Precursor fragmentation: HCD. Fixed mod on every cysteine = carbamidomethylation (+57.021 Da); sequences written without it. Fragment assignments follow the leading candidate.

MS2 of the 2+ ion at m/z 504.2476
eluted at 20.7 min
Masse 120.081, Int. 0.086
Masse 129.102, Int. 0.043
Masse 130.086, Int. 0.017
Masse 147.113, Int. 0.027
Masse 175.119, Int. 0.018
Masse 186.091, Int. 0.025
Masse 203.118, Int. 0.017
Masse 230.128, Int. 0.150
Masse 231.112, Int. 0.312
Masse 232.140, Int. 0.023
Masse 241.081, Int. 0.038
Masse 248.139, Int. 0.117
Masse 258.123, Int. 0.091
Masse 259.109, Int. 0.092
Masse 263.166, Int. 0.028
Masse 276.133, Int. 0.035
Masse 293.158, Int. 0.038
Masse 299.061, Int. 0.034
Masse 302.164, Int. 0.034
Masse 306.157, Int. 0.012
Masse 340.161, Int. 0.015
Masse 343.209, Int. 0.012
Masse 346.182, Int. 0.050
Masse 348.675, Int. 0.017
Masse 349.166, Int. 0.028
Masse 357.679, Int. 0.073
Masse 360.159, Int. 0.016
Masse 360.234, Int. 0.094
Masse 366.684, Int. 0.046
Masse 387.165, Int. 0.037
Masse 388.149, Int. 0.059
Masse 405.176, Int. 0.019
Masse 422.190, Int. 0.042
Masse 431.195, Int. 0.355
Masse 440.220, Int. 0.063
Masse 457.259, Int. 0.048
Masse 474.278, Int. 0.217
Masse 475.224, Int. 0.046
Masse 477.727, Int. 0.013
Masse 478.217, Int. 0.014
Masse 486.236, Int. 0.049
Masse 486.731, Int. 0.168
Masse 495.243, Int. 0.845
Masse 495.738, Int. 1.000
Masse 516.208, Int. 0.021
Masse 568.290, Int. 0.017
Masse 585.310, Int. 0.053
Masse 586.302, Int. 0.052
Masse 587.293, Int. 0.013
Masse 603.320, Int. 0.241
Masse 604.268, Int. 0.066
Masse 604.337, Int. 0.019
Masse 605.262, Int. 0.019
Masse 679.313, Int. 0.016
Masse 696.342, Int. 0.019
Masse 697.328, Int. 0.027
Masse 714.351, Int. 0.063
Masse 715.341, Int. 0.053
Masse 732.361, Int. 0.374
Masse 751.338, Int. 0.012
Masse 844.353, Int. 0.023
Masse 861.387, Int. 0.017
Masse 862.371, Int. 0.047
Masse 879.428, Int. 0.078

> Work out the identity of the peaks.
147.11 [y1 +K]; 360.23 [y3 +GR]; 474.28 [y4 +N]; 603.32 [y5 +E]; 302.16 [y5 2+]; 732.36 [y6 +E]; 366.68 [y6 2+]; 879.43 [y7 +F]; 440.22 [y7 2+]; 276.13 [b2 +QF]; 405.18 [b3 +E]; 861.39 [b7]; 431.20 [b7 2+]; 129.10 [y1-H2O]; 130.09 [y1-NH3]; 343.21 [y3-NH3]; 585.31 [y5-H2O]; 293.16 [y5-H2O 2+]; 714.35 [y6-H2O]; 715.34 [y6-NH3]; 357.68 [y6-H2O 2+]; 258.12 [b2-H2O]; 259.11 [b2-NH3]; 387.17 [b3-H2O]; 388.15 [b3-NH3]; 516.21 [b4-H2O]; 844.35 [b7-NH3]; 422.19 [b7-H2O 2+]; 248.14 [a2]; 495.24 [parent-H2O 2+]; 495.74 [parent-NH3 2+]; 120.08 [Imm-F]

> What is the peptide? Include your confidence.
QFEENGRK
Est. probability: 99%
Lower-ranked matches: none found

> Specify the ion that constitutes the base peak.
m/z 495.738 is parent-NH3 2+: the whole peptide after loss of ammonia.

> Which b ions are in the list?
b2, b3 and b7.

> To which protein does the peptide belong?
T-complex protein 1 subunit gamma (CCT3, P49368), residues 184 to 191.